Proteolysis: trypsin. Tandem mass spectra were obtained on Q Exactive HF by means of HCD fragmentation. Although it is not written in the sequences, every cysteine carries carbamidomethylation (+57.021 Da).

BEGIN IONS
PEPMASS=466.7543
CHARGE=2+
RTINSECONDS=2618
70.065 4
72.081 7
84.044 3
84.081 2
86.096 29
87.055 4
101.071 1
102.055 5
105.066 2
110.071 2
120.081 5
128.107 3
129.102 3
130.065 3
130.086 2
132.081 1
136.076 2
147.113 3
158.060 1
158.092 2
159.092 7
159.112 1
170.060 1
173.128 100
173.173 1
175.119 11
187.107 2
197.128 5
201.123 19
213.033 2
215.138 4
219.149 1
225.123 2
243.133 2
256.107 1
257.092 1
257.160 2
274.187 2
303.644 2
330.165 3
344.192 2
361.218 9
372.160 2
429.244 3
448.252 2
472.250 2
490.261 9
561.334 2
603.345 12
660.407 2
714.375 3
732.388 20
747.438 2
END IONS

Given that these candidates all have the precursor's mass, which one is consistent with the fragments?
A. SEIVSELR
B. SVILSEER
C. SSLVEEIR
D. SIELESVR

Choice D (SIELESVR).

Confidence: secure, 99%
Peaks accounted for:
173.128 → a2
86.096 → L/I immonium
732.388 → y6
201.123 → b2
603.345 → y5
175.119 → y1
490.261 → y4
361.218 → y3
72.081 → V immonium
102.055 → E immonium
215.138 → int(IE-CO)
330.165 → b3
84.044 → E-H2O immonium
714.375 → y6-H2O
243.133 → int(IE)
225.123 → int(IE-H2O)
472.250 → y4-H2O
274.187 → y2
187.107 → int(SV)
344.192 → y3-NH3
158.092 → y1-NH3
257.160 → y2-NH3
159.112 → int(SV-CO)